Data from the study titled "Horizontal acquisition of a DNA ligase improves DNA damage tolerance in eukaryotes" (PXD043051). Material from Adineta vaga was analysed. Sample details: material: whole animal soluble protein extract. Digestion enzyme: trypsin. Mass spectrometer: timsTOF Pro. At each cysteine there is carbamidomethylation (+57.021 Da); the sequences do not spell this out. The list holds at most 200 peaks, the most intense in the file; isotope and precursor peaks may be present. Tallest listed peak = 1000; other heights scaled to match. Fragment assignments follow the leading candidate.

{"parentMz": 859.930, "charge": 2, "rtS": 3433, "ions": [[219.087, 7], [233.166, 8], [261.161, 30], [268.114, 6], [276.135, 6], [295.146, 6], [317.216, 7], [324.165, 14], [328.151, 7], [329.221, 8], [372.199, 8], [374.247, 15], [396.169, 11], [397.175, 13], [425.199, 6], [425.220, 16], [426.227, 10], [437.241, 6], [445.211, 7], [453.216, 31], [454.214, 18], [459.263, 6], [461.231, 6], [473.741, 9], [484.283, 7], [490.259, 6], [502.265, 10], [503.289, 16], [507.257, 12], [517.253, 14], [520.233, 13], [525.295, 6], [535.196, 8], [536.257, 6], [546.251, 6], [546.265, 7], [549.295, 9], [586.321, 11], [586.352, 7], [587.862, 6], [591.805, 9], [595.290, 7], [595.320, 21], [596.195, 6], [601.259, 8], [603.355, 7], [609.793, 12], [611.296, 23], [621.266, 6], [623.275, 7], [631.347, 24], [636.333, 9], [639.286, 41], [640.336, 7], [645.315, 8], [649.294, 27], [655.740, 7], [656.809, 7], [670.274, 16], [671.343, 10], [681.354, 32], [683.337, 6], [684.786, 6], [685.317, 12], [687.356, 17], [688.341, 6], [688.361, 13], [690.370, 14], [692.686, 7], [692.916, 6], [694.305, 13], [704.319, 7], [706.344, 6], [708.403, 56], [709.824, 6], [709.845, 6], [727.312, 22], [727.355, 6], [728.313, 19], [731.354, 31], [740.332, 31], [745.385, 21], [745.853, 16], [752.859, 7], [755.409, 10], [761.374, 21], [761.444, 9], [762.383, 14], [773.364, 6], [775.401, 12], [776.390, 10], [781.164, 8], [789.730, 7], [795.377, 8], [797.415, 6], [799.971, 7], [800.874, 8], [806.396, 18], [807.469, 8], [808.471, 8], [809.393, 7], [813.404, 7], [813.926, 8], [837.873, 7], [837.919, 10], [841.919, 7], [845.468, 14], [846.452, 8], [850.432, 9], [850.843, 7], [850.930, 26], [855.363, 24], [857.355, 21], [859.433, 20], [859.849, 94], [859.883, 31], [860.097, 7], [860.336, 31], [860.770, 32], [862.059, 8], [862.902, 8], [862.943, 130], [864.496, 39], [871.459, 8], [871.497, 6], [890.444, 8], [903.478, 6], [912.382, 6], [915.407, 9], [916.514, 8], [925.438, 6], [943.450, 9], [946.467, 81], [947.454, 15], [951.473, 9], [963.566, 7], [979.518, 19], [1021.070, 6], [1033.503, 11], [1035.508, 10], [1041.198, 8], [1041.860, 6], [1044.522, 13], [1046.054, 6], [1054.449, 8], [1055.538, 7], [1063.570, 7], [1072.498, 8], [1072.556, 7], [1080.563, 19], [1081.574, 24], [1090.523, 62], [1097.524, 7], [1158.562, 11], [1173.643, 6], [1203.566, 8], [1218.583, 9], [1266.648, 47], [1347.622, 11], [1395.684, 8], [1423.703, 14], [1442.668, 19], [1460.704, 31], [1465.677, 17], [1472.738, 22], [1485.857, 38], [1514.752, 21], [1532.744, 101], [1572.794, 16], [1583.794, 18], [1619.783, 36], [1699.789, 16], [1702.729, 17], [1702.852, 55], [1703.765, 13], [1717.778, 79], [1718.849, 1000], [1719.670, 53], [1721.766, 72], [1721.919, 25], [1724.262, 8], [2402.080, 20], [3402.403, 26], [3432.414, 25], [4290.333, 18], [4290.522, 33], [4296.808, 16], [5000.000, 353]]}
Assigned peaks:
595.320,y5
708.403,y6 +L
807.469,y7 +V
864.496,y8 +G
979.518,y9 +D
490.259,y9++
1080.563,y10 +T
1266.648,y11 +W
1395.684,y12 +E
1532.744,y13 +H
1619.783,y14 +S
324.165,b3 +VSH
639.286,b5 +EW
740.332,b6 +T
855.363,b7 +D
912.382,b8 +G
507.257,y4-NH3
1514.752,y13-H2O
611.296,a5
850.930,p-H2O++
1718.849,p
808.471,y7 M+1
1081.574,y10 M+1
Sequences that fit:
1. VSHEWTDGVLATTFR, 99%
Chemical formula: C77H115N21O24
Calculated mass: 1717.8424 Da
Bonds covered: 10 of 14
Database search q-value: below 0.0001
Measured neutral mass: 1717.845 Da
Order not shown by the fragments: A11-R15